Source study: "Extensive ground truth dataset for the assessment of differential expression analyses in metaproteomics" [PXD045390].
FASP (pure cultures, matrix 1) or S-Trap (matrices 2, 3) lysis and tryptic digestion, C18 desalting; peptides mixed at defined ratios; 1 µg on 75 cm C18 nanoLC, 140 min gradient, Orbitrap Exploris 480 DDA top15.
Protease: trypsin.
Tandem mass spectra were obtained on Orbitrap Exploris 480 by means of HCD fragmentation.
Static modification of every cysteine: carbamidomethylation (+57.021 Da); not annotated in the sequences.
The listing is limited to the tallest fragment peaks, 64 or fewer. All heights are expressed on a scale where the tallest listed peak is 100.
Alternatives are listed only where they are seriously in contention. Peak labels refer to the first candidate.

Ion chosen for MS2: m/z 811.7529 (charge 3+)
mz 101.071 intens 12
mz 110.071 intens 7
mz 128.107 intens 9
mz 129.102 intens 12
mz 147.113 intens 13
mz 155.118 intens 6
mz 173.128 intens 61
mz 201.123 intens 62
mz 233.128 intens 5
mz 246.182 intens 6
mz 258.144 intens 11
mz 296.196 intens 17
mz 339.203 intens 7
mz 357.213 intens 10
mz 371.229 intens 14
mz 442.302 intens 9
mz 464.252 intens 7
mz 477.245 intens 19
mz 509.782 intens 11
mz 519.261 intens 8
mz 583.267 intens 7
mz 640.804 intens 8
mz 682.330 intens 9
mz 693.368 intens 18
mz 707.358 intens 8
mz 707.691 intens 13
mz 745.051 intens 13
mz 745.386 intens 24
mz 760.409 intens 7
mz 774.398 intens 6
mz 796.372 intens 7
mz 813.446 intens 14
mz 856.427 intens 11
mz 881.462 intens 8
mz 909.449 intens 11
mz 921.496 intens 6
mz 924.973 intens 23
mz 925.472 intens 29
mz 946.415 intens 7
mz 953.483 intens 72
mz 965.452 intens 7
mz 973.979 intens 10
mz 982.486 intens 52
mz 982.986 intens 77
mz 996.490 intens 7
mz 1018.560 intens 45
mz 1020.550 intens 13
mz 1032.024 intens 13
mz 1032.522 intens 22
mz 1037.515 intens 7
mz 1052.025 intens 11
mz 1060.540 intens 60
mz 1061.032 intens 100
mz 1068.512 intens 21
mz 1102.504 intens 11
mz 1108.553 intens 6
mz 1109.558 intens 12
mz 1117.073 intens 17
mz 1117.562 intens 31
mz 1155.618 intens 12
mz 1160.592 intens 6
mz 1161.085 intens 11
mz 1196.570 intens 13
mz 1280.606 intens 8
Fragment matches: 147.11 (y1 +K), 246.18 (y2 +V), 464.25 (y4 +SM), 921.50 (y9), 1018.56 (y10 +P), 509.78 (y10²⁺), 1155.62 (y11 +H), 760.41 (y14²⁺ +NHL), 881.46 (y16²⁺ +NQ), 924.97 (y17²⁺ +S), 982.49 (y18²⁺ +D), 1032.02 (y19²⁺ +V), 1060.54 (y20²⁺ +G), 707.36 (y20³⁺), 1117.07 (y21²⁺ +I), 745.05 (y21³⁺), 1160.59 (y22²⁺ +S), 201.12 (b2 +LS), 371.23 (b4 +IG), 129.10 (y1-H2O), 973.98 (y18-NH3²⁺), 1052.03 (y20-NH3²⁺), 1108.55 (y21-NH3²⁺), 296.20 (b3-H2O), 173.13 (a2), 258.14 (int(SIG)), 357.21 (int(SIGV)), 101.07 (immonium Q), 110.07 (immonium H), 707.69 (y20³⁺ isotope), 745.39 (y21³⁺ isotope), 925.47 (y17²⁺ isotope), 982.99 (y18²⁺ isotope), 1032.52 (y19²⁺ isotope), 1161.09 (y22²⁺ isotope)
Interpretation: LSIGVDSNQNHLHPGSVLTSMVK, probability 99%
Elemental formula: C104H173N31O34S; Error: -4.6 ppm; Explained intensity: 61%
Probable second peptide in the scan: VTPSNHFVNLQQDPYGNYLAR (3+, m/z 811.74): 693.37 (y6), 856.43 (y7), 953.48 (y8), 996.49 (b9), 1068.51 (y9), 1196.57 (y10)